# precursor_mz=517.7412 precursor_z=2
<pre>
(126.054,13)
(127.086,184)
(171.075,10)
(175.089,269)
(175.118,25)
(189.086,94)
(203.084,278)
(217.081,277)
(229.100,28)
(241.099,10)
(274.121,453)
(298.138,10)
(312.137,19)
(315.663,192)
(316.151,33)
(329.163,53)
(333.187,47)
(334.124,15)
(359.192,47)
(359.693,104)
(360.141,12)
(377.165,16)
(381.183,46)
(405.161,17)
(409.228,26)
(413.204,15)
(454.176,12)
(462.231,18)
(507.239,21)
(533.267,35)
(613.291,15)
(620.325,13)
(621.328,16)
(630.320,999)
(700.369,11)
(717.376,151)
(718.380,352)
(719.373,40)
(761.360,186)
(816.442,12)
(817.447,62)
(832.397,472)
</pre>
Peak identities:
m/z 175.118: y1
m/z 333.187: y3
m/z 462.231: y4
m/z 533.267: y5
m/z 630.320: y6
m/z 315.663: y6++
m/z 761.360: y7
m/z 381.183: y7++
m/z 832.397: y8
m/z 203.084: b2
m/z 274.121: b3
m/z 405.161: b4
m/z 613.291: y6-NH3
m/z 175.089: a2
m/z 377.165: a4
m/z 229.100: internal MP
m/z 298.138: internal PAE
m/z 334.124: internal MAM
Peptide call: AMAMPAEGTR [99%]
PTMs: none | Mass error: -0.6 ppm | Bonds covered: 7 of 9 | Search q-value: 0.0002 | Order taken from the database: A1-M2, G8-T9
Probably co-isolated: SEVPLSDASK/2 at m/z 516.76, with b2 217.081, b3 316.151, b4 413.204, y5 507.239, y6 620.325, y7 717.376, y8 816.442

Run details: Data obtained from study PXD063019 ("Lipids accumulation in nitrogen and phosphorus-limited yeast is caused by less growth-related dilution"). Species in the dataset: Yarrowia lipolytica and Rhodotorula toruloides. Recorded for this sample: strain: IFO0880; material: cells; method: label-free data-dependent acquisition, Orbitrap Fusion Lumos. Protein digestion was performed with trypsin. Spectra were acquired by HCD fragmentation.